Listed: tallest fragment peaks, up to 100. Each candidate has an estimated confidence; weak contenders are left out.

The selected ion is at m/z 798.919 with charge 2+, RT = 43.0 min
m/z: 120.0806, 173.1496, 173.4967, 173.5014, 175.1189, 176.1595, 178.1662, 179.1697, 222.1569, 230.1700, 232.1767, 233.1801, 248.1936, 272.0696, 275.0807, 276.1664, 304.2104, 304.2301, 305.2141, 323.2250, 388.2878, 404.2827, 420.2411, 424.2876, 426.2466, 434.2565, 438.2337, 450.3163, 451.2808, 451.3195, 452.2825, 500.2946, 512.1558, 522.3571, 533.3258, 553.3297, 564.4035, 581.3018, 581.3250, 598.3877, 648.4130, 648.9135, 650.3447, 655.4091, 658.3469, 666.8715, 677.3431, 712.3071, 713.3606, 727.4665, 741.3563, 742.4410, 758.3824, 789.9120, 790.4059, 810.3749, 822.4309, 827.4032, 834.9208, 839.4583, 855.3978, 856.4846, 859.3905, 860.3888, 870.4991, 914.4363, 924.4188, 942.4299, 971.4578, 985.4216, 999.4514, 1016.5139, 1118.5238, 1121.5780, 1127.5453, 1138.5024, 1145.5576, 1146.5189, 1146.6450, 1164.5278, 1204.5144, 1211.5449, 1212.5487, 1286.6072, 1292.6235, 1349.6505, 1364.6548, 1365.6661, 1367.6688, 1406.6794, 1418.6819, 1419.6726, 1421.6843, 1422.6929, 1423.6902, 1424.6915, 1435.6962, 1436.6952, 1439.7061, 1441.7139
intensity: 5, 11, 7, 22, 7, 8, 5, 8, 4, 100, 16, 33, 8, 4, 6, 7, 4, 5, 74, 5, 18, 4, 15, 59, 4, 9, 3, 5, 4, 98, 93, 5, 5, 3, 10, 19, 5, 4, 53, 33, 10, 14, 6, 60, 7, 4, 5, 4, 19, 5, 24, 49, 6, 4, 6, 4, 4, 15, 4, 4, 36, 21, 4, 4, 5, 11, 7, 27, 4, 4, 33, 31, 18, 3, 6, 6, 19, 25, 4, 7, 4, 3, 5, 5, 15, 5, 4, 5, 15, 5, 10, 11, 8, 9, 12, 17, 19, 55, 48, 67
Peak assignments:
mz,ion
451.3195,y1+
598.3877,y2+
655.4091,y3+
742.4410,y4+
856.4846,y5+
1016.5139,y6+
1145.5576,y7+
452.2825,b1+
581.3250,b2+
741.3563,b3+
855.3978,b4+
942.4299,b5+
999.4514,b6+
1146.5189,b7+
839.4583,y5-NH3+
1127.5453,y7-H2O+
924.4188,b5-H2O+
424.2876,a1+
553.3297,a2+
713.3606,a3+
827.4032,a4+
914.4363,a5+
971.4578,a6+
1118.5238,a7+
789.9120,prec-H2O++
790.4059,prec-NH3++
275.0807,int(C(+57.02)N)
120.0806,imm(F)
305.2141,intact tag
Candidate: (+304.21)-FEC(+57.02)NSGFK(+304.21), 99%
Formula: C59[13C]14H111N13[15N]4O20S; Monoisotopic mass: 1595.8263 Da; Bond coverage: 7 of 7; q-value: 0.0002; Source protein: Complement factor H (Cfh, Q91YB6); Position in protein: 176-183; Neutral mass: 1595.823 Da

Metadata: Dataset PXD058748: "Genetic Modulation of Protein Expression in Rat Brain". Sample source (organism): Rattus norvegicus. The proteins had been digested by trypsin. For these measurements the instrument was Orbitrap Fusion and fragmentation was done by HCD.